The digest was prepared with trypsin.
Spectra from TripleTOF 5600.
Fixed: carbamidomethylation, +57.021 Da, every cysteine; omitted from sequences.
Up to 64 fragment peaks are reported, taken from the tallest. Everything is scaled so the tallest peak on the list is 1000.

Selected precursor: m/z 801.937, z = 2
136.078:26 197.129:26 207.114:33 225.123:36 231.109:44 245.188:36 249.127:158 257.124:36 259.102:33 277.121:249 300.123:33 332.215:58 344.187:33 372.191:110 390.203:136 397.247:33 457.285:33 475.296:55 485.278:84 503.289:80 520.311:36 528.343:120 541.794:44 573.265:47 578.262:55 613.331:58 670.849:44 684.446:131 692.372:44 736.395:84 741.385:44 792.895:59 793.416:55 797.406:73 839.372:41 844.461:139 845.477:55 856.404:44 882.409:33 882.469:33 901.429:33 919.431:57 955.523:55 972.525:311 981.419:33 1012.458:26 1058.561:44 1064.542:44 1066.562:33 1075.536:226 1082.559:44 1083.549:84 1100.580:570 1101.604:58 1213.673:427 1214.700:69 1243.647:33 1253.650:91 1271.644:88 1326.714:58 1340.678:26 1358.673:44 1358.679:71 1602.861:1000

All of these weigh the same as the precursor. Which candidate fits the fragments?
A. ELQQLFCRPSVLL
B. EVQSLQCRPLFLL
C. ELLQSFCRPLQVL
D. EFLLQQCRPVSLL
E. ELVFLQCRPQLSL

Pick D, EFLLQQCRPVSLL. The b and y ions that match come to 8 for A, 3 for B, 1 for C, 16 for D and 3 for E.

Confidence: confident
Assigned peaks: int PV = 197.129, y2+ = 245.188, a2+ = 249.127, int QQ = 257.124, b2+ = 277.121, y3+ = 332.215, b3-H2O+ = 372.191, b3+ = 390.203, int PVSL = 397.247, b4-H2O+ = 485.278, b4+ = 503.289, y5+ = 528.343, y9-H2O++ = 541.794, b5-H2O+ = 613.331, b11-H2O++ = 670.849, y6+ = 684.446, b12++ = 736.395, b6-H2O+ = 741.385, precursor-NH3++ = 793.416, y7+ = 844.461, b7-H2O+ = 901.429, b7+ = 919.431, y8+ = 972.525, b8+ = 1075.536, y9-H2O+ = 1082.559, y9-NH3+ = 1083.549, y9+ = 1100.580, y10+ = 1213.673, b10-H2O+ = 1253.650, b10+ = 1271.644, b11-H2O+ = 1340.678, b11+ = 1358.679, precursor+ = 1602.861